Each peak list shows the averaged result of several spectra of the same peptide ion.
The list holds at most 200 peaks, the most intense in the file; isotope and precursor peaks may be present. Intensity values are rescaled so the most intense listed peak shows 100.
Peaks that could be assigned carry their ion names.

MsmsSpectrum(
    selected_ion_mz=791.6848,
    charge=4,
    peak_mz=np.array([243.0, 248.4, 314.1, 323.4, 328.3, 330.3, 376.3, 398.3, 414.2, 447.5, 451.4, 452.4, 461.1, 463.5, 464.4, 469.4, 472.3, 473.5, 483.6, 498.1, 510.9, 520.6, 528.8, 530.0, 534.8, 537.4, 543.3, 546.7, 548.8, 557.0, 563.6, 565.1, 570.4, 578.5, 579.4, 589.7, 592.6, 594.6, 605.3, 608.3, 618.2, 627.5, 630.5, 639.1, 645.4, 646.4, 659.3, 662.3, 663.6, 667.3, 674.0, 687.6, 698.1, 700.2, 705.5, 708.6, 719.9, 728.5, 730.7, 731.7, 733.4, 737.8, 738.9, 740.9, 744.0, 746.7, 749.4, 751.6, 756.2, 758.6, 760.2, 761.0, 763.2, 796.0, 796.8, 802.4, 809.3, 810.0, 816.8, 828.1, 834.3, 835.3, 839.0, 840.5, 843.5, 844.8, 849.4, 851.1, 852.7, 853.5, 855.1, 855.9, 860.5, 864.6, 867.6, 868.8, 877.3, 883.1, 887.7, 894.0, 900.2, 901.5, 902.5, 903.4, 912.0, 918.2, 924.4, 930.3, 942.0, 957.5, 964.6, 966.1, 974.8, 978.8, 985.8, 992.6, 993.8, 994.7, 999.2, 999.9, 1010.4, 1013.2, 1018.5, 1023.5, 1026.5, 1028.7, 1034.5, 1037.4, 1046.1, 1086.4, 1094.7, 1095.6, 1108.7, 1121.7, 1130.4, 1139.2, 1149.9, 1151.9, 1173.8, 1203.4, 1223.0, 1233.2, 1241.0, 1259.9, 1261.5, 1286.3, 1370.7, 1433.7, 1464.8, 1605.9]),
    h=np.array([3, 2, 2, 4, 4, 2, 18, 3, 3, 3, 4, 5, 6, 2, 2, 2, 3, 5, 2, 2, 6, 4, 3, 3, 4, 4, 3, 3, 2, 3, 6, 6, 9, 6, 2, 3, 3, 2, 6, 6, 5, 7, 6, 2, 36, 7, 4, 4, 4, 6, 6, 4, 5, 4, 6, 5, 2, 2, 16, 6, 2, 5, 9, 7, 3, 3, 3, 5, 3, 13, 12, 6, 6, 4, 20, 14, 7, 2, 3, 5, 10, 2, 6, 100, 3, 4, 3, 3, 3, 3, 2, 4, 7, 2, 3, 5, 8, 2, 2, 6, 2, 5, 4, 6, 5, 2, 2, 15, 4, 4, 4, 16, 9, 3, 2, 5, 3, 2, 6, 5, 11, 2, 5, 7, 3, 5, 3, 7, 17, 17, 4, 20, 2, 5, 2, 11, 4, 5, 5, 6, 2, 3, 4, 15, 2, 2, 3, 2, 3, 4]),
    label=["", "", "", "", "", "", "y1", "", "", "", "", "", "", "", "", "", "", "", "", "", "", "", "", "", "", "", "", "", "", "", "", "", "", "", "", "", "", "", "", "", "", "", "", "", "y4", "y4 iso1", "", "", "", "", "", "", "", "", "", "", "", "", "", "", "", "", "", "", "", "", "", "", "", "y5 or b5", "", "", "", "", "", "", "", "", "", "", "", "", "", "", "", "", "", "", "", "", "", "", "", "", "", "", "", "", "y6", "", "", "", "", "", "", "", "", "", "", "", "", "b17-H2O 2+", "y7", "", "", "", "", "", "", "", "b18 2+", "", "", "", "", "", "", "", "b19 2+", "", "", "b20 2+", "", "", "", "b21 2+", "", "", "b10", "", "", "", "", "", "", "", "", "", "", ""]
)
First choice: [TMT6plex]-TALQDAASVSLLM[Oxidation]ATTEAAVSELPATK[TMT6plex]
How sure: 90%
Matched intensity: 18%
Stretches of unproven order: T1-S10, L11-A18, E22-L23, P24-T26

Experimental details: Sampled organism(s): Zea mays. Fragmentation method: CID. The fragment scans are low resolution (about ±0.5 m/z).